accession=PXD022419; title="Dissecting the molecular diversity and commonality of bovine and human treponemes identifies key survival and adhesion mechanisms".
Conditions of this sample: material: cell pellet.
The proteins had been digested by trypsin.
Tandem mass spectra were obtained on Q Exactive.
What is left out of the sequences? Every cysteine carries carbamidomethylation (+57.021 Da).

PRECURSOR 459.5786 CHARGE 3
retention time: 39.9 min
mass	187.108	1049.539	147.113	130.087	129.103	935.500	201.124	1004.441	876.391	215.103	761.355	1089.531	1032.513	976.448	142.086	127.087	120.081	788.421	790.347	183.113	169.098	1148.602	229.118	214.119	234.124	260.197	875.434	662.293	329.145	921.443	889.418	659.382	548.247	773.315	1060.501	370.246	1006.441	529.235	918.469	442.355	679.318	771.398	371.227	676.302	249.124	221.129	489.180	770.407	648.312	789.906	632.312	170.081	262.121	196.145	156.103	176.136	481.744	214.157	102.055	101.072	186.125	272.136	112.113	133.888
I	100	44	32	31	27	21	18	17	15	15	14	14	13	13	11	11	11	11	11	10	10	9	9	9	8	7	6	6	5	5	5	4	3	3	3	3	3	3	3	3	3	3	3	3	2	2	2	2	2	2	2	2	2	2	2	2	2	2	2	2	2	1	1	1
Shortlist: {"IDVNFERDQIK": "99%"}
Chemical formula: C60H97N17O20
Calculated mass: 1375.7096 Da
Error: +3.2 ppm
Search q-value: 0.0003
Measured neutral mass: 1375.714 Da
Interpreted peaks: 147.113 y1 | 260.197 y2 | 659.382 y5 | 788.421 y6 | 935.500 y7 | 1049.539 y8 | 1148.602 y9 | 632.312 y10^2+ | 229.118 b2 | 129.103 y1-18 | 130.087 y1-17 | 370.246 y3-18 | 371.227 y3-17 | 770.407 y6-18 | 771.398 y6-17 | 918.469 y7-17 | 1032.513 y8-17 | 201.124 a2 | 329.145 int. DVN | 529.235 int. ERDQ | 548.247 int. FERD | 101.072 imm. Q | 102.055 imm. E | 120.081 imm. F